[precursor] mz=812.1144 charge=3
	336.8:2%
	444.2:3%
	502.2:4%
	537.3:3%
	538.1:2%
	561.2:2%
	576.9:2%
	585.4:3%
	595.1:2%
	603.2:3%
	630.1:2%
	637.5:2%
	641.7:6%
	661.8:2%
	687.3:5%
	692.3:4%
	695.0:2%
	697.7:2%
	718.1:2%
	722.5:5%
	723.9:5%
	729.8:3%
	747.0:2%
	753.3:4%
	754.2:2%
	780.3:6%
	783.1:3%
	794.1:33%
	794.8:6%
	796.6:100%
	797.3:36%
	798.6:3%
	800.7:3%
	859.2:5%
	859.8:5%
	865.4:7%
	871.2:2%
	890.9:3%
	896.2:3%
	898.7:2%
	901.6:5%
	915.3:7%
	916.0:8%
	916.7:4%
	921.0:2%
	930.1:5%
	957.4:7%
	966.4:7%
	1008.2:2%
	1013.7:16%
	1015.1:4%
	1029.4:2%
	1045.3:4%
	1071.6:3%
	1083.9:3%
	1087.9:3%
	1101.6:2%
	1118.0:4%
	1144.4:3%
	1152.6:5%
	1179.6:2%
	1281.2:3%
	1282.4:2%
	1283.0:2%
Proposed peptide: FLESVEGNQN[Deamidated]YPLLLLTLLEK, probability 30%; or FLESVEGN[Deamidated]QNYPLLLLTLLEK, probability 15%; or FLESVEGNQ[Deamidated]NYPLLLLTLLEK, probability 10%; or FLESVEGNQNYPLLLLTLLEK selected as M+1, probability 10%
Observed mass: 2433.321 Da
Ions assigned under the best match: 794.1 b14-H2O++ | 1013.7 y18-H2O++ | 916.0 b16++ | 687.3 b6-H2O | 930.1 y16++ | 502.2 y4 | 585.4 y5-H2O | 576.9 y10++

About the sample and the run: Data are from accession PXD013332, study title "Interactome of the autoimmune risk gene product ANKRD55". Sample species: Homo sapiens. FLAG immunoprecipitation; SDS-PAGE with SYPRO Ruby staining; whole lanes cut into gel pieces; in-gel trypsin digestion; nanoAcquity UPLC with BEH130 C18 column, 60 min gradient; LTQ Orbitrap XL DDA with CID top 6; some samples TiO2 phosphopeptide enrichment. Sample conditions: strain: HEK293; material: cells; genotype: untransfected (mock); extract: total protein extract, FLAG immunoprecipitate; method: nanoLC-MS/MS, LTQ Orbitrap XL, DDA CID. The protein sample was treated with trypsin for digestion. The method of fragmentation was CID. The fragment scans are low resolution (about ±0.5 m/z).